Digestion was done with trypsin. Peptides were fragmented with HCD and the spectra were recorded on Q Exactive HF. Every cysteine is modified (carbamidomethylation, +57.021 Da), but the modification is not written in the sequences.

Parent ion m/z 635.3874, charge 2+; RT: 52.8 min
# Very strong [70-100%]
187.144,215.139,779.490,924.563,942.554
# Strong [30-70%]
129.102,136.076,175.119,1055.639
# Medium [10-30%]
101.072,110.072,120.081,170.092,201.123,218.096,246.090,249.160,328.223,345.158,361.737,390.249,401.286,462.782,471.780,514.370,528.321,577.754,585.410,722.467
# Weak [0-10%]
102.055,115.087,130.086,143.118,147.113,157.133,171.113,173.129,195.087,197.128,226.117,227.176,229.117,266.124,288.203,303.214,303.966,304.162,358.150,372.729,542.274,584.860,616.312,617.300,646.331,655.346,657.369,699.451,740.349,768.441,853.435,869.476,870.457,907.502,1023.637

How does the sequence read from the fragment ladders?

The precursor at m/z 635.3874 with charge 2+ has a neutral mass of 1268.760 Da.

Take water plus a proton (19.018) as the start and read the y series from the C-terminus:
y1 175.119: +156.101 = R
y2 288.203: +113.084 = L/I
y3 401.286: +113.083 = L/I
y4 514.370: +113.084 = L/I
y5 585.410: +71.040 = A
y6 722.467: +137.057 = H
y7 779.490: +57.023 = G
y8 942.554: +163.064 = Y
y9 1055.639: +113.085 = L/I
Difference between MH+ and the last y ion: 214.13 = a gap, perhaps L/I + T

In the b series, reading runs from the N-terminus and begins at a proton (1.007):
b2 215.139: +214.132 = a gap, perhaps L/I + T
b3 328.223: +113.084 = L/I

Together the steps give <214.132>LYGHALLLR, with each open stretch written as its mass. Any L could be I.

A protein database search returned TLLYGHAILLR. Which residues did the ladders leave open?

214.132 Da is TL, whose residues add up to 214.132.
Peptide mass: 1268.760 Da (calculated).

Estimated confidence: near certain
Labelled peaks: imm H 110.072, imm Y 136.076, y1 175.119, a2 187.144, int GH 195.087, b2-H2O 197.128, b2 215.139, int LL 227.176, int GHA 266.124, y2 288.203, b3 328.223, int YGH 358.150, y6(2+) 361.737, y7(2+) 390.249, y3 401.286, y8(2+) 471.780, y4 514.370, y9(2+) 528.321, y10(2+) 584.860, y5 585.410, y6 722.467, y7 779.490, y8 942.554, y9 1055.639
Apparently also in the isolation window: NMVPQQALVIR/2 at m/z 634.86, with b2 246.090, b3 345.158, y6 699.451, y8 924.563, y9 1023.637